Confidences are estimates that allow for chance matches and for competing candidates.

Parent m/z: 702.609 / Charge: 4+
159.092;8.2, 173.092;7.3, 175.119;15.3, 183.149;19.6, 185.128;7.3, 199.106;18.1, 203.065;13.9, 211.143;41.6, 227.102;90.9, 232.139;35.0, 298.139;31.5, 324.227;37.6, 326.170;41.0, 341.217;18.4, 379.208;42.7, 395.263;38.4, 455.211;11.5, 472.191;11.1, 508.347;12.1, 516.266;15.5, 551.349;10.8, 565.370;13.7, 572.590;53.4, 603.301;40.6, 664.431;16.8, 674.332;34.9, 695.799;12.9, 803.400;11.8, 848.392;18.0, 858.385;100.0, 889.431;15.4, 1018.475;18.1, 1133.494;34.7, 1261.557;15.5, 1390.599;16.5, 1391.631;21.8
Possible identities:
#1 DSLPLLALGVLPEVEQDESQASHFGR (very high)
PTMs: none; Formula: C123H195N33O42; Monoisotopic mass: 2806.4137 Da; Explained intensity: 89%; Cleavages seen: 13 of 25; Source protein: Bifunctional polymyxin resistance protein ArnA (arnA, Q9HY63)
Peak annotations:
159.092;8.2 (?), 173.092;7.3 (?), 175.119;15.3 (y1), 183.149;19.6 (int. LP-CO), 185.128;7.3 (int. LA), 199.106;18.1 (int. PE-CO), 203.065;13.9 (b2), 211.143;41.6 (int. LP), 227.102;90.9 (int. PE), 232.139;35.0 (y2), 298.139;31.5 (b3-H2O), 324.227;37.6 (int. LPL), 326.170;41.0 (int. PEV), 341.217;18.4 (int. ALGV), 379.208;42.7 (y3), 395.263;38.4 (int. PLLA), 455.211;11.5 (int. PEVE), 472.191;11.1 (?), 508.347;12.1 (int. PLLAL), 516.266;15.5 (y4), 551.349;10.8 (?), 565.370;13.7 (int. PLLALG), 572.590;53.4 (y15+++), 603.301;40.6 (y5), 664.431;16.8 (?), 674.332;34.9 (y6), 695.799;12.9 (y12++), 803.400;11.8 (?), 848.392;18.0 (?), 858.385;100.0 (y15++), 889.431;15.4 (y8), 1018.475;18.1 (y9), 1133.494;34.7 (y10), 1261.557;15.5 (y11), 1390.599;16.5 (y12), 1391.631;21.8 (?)

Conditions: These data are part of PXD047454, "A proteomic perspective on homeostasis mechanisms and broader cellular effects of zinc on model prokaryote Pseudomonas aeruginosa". Species sampled: Pseudomonas aeruginosa PAO1. Sample conditions: material: cells; medium: M9 minimal medium; time: 16 h (mid-log phase). Protease for the digest: trypsin. Source instrument: Q Exactive.